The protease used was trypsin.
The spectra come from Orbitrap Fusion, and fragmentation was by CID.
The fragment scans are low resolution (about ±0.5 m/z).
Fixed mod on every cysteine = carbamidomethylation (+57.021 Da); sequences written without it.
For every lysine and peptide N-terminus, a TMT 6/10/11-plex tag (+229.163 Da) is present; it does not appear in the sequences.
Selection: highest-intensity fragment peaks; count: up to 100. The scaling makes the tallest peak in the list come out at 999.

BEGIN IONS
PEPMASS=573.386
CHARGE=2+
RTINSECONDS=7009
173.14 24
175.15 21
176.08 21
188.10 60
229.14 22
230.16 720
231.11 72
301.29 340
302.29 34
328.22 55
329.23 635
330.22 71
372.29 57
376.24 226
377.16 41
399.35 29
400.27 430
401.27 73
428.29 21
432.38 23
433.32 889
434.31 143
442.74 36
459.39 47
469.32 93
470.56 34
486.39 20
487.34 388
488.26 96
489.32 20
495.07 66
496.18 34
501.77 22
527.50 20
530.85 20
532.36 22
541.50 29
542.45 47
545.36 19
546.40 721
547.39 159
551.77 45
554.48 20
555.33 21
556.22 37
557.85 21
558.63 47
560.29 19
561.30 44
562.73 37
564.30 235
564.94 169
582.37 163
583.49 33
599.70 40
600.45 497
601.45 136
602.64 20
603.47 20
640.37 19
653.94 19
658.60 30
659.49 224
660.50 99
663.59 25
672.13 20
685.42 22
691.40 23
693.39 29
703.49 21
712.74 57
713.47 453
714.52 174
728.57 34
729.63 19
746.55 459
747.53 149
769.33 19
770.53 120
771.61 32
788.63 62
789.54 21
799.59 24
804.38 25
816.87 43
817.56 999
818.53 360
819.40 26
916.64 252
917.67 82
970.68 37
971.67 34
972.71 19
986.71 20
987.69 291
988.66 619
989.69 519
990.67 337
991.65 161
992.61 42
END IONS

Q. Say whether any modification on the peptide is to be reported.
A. None to report.

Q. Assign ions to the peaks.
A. 376.24: y1+ | 433.32: y2+ | 546.40: y3+ | 659.49: y4+ | 746.55: y5+ | 817.56: y6+ | 329.23: b1+ | 400.27: b2+ | 487.34: b3+ | 600.45: b4+ | 713.47: b5+ | 770.53: b6+ | 728.57: y5-H2O+ | 799.59: y6-H2O+ | 469.32: b3-H2O+ | 582.37: b4-H2O+ | 301.29: a1+ | 372.29: a2+ | 459.39: a3+ | 564.30: p-H2O++ | 377.16: y1+ M+1 | 401.27: b2+ M+1 | 434.31: y2+ M+1 | 488.26: b3+ M+1 | 547.39: y3+ M+1 | 583.49: b4-H2O+ M+1 | 601.45: b4+ M+1 | 660.50: y4+ M+1 | 714.52: b5+ M+1 | 729.63: y5-H2O+ M+1 | 747.53: y5+ M+1 | 771.61: b6+ M+1 | 818.53: y6+ M+1

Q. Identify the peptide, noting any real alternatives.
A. VASLLGK (firm)

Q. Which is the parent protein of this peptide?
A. Ankycorbin (RAI14, Q9P0K7), residues 35 to 41.

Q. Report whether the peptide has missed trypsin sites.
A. The peptide contains none.

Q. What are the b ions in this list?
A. b1, b2, b3, b4, b5 and b6.